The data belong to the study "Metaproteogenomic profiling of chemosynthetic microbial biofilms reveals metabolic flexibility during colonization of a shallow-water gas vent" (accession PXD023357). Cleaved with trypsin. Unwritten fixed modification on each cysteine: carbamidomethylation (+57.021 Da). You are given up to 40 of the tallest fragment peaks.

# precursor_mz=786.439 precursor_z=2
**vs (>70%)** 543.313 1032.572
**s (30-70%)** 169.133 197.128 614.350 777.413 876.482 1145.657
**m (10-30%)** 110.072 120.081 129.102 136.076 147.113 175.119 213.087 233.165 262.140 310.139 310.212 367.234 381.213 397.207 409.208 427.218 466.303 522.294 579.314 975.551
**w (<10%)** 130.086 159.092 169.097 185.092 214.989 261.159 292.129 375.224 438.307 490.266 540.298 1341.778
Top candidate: ETPVLGVVYAPAIDK, very strong, 99%
Elemental formula: C73H118N16O22 | Measured neutral mass: 1570.863 Da
Explained peaks: 129.102 y1-H2O; 130.086 y1-NH3; 136.076 imm. Y; 147.113 y1; 169.097 int(AP); 169.133 int(PV-CO); 197.128 int(PV); 213.087 b2-H2O; 262.140 y2; 310.139 b3-H2O; 310.212 int(PVL); 367.234 int(PVLG); 375.224 y3; 397.207 int(PAID); 409.208 b4-H2O; 427.218 b4; 466.303 int(PVLGV); 522.294 b5-H2O; 540.298 b5; 543.313 y5; 579.314 b6-H2O; 614.350 y6; 777.413 y7; 876.482 y8; 975.551 y9; 1032.572 y10; 1145.657 y11; 1341.778 y13